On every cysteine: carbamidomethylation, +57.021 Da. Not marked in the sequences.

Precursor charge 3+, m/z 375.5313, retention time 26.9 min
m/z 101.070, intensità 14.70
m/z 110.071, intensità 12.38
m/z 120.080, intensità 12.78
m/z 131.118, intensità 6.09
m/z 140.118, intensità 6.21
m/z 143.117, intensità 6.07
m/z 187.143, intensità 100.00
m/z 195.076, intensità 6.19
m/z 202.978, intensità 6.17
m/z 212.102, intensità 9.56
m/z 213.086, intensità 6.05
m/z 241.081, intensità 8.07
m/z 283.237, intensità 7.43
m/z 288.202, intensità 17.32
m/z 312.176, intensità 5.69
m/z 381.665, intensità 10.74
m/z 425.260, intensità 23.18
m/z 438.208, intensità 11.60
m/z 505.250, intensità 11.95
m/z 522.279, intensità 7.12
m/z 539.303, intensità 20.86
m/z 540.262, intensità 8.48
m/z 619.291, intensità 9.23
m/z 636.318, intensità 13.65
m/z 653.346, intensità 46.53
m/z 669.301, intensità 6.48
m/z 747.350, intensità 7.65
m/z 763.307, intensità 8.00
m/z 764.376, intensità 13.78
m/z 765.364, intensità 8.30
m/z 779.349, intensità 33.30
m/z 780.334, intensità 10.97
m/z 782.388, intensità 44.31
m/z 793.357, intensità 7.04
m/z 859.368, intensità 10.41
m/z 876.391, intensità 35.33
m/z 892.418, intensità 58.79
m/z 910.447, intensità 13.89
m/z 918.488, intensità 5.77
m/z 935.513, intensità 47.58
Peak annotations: y2 = 288.202, y3 = 425.260, y4 = 539.303, y5 = 653.346, y6 = 782.388, y7 = 910.447, y4-NH3 = 522.279, y5-NH3 = 636.318, y6-H2O = 764.376, y6-NH3 = 765.364, a2 = 187.143, Imm-Q = 101.070, Imm-H = 110.071
Interpretation: TLQENNHRL
How sure: 99%
Alternative assignments: none close
Modifications: none; Elemental formula: C46H77N17O16; Calculated mass: 1123.5734 Da; Matched intensity: 48%; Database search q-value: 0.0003; Protein: Thyroid receptor-interacting protein 11 (TRIP11, Q15643); Residues: 1365-1373; Order not fixed by the main ion series: T1-L2, R8-L9

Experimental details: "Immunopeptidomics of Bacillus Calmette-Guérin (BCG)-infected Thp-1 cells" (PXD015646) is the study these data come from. PMA-differentiated THP-1 cells infected with BCG-GFP; lysis, immunoprecipitation with W6/32 (HLA class I), acid elution, RP-HPLC cleanup into two pooled fractions (odd/even); nanoLC-MS/MS on Orbitrap Fusion Lumos, HCD, searched with no enzyme specificity. Experimental condition: organism: Homo sapiens infected with Mycobacterium bovis BCG; strain: THP-1; material: macrophage-like cells (PMA-differentiated); treatment: infection with BCG-GFP; extract: HLA class I-bound peptides (W6/32 immunoprecipitation); fraction: pooled odd HPLC fractions. Was there a digestion step? No, the peptides were measured without protease treatment. What were the spectra measured on? Orbitrap Fusion Lumos.